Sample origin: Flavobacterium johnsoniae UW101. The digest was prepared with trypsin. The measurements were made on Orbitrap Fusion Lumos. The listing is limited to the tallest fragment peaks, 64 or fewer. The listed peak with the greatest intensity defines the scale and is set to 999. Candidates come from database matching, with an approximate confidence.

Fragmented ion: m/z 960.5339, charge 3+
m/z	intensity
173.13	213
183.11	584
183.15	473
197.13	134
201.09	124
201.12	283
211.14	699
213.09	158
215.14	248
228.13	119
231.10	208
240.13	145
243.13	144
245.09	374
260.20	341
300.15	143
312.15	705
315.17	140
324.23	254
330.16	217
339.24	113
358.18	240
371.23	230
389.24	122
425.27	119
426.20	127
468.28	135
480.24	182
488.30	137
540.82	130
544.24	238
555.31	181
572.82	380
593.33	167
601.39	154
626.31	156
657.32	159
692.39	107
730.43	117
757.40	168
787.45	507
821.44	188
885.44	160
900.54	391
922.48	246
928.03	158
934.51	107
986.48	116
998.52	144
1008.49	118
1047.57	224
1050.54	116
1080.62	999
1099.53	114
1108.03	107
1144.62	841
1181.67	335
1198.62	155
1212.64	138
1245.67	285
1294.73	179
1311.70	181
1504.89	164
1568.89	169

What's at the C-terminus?
K (lysine).

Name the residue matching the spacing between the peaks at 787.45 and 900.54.
The difference is 113.09, which corresponds to leucine or isoleucine (L/I), residue mass 113.08.

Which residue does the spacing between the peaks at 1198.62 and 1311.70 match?
Taking the difference yields 113.08, in agreement with leucine or isoleucine (L/I), residue mass 113.08.

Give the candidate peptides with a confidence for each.
VTELNSLSEKPIPLITPM(+15.99)IGELVELK
Assignment confidence: 0.99

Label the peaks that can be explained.
173.13: a2
183.11: b2-H2O
183.15: int(PI-CO)
197.13: int(IT-H2O)
201.12: b2
211.14: int(PI)
213.09: int(TE-H2O)
215.14: int(IT)
228.13: int(LN)
231.10: int(TE)
243.13: int(EL)
245.09: int(PM(+15.99))
260.20: y2
300.15: int(IGE)
312.15: b3-H2O
315.17: int(LNS)
324.23: int(IPL)
330.16: b3
339.24: int(KPI)
358.18: int(PM(+15.99)I)
371.23: y3-H2O
389.24: y3
425.27: int(PLIT)
468.28: int(EKPI)
488.30: y4
540.82: y10-CH4SO(2+)
544.24: int(PM(+15.99)IGE)
572.82: y10(2+)
601.39: y5
626.31: b6-H2O
657.32: int(PM(+15.99)IGEL)
730.43: y6
757.40: b7
787.45: y7
900.54: y8
1047.57: y9
1080.62: y10-CH4SO
1144.62: y10
1181.67: y11-CH4SO
1198.62: b11
1245.67: y11
1311.70: b12
1504.89: y14-CH4SO
1568.89: y14

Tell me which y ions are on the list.
y2, y3, y4, y5, y6, y7, y8, y9, y10, y11 and y14.

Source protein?
Zn-dependent hydrolase of the beta-lactamase fold-like protein (Fjoh_4699, A5FAR2), residues 328 to 353.

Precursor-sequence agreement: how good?
Compared with the calculated m/z (960.5398), the error amounts to -6.2 ppm.